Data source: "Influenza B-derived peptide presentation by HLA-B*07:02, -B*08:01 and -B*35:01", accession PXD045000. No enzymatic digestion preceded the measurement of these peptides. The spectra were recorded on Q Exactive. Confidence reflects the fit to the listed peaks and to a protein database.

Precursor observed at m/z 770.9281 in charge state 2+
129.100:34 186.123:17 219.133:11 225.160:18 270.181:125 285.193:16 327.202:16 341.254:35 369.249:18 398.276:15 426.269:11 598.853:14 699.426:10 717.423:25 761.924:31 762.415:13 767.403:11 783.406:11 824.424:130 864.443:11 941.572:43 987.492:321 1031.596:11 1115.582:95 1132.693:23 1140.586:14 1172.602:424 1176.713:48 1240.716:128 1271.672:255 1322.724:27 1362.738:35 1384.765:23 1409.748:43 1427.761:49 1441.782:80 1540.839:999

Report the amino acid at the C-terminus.
L/I, leucine or isoleucine.

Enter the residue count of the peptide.
The peptide is 15 residues long.

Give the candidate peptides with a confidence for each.
VGIVGKYGTRYGASL
Probability: 0.99
Also possible: none found

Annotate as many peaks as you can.
parent (1540.84) | y11 (1172.60) | y9 (987.49) | y12 (1271.67) | y8 (824.42) | b3 (270.18) | y10 (1115.58) | y14 (1441.78) | b14 (1409.75) | a4 (341.25) | a2 (129.10) | parent-H2O++ (761.92) | b13 (1322.72) | b7 (717.42) | y13 (1384.77) | b4 (369.25) | int(GK) (186.12) | int(VGK) (285.19) | int(GIVG) (327.20) | a5 (398.28) | parent-NH3++ (762.42) | y7 (767.40) | b10 (1031.60) | b5 (426.27) | y2 (219.13)

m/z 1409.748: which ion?
You are looking at b14 at m/z 1409.748, which corresponds to the first 14 residues (VGIVGKYGTRYGAS), charge 1+.

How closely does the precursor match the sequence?
m/z calculated: 770.9277. Resulting error: +0.5 ppm.

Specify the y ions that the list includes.
y2, y7, y8, y9, y10, y11, y12, y13 and y14.

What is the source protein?
Large ribosomal subunit protein eL43 (RPL37A, P61513), residues 8 to 22.